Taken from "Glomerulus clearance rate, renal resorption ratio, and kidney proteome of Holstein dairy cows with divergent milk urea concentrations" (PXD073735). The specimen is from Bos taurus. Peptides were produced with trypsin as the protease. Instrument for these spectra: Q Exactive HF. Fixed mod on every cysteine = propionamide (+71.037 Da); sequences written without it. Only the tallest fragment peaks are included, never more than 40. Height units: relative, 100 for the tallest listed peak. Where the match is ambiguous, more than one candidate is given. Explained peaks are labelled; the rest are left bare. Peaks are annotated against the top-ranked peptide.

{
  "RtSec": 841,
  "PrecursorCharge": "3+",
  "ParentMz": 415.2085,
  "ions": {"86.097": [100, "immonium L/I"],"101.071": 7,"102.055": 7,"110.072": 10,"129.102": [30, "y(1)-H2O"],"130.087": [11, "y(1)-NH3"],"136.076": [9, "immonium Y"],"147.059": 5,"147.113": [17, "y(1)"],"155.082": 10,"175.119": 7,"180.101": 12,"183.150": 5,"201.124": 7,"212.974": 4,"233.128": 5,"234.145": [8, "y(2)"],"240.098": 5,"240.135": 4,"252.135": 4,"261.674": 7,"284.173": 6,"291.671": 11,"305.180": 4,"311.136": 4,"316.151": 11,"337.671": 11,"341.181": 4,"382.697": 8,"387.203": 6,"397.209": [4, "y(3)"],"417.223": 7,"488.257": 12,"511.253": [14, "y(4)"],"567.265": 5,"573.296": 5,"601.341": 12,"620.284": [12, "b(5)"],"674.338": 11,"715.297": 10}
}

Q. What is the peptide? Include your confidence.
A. RSTCTINYSK
ID confidence: almost certain